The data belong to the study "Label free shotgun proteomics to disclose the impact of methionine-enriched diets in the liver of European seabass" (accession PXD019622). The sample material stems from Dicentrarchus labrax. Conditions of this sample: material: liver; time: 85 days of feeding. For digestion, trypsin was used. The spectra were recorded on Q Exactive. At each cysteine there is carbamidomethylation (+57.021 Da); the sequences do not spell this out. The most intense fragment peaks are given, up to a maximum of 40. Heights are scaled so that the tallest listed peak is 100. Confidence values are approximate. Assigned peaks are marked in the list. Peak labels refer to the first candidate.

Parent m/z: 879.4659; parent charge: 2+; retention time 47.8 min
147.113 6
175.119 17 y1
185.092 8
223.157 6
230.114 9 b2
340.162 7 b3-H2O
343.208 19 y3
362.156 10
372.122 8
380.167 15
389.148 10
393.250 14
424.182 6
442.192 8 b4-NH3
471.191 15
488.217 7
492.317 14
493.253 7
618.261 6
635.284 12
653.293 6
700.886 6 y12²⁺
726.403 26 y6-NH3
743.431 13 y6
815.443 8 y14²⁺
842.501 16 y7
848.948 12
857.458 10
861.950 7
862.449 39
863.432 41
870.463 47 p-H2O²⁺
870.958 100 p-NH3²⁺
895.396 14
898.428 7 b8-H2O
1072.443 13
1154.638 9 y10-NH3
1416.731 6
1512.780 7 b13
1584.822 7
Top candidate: QTQTQTVEVPFRPAR
Assignment confidence: confident
Competing matches: none in contention
Modifications: none
Formula: C76H124N24O24
Monoisotopic mass: 1756.9220 Da
Explained intensity: 50%
Backbone bonds with an ion: 8 of 14
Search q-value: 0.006
Measured neutral mass: 1756.917 Da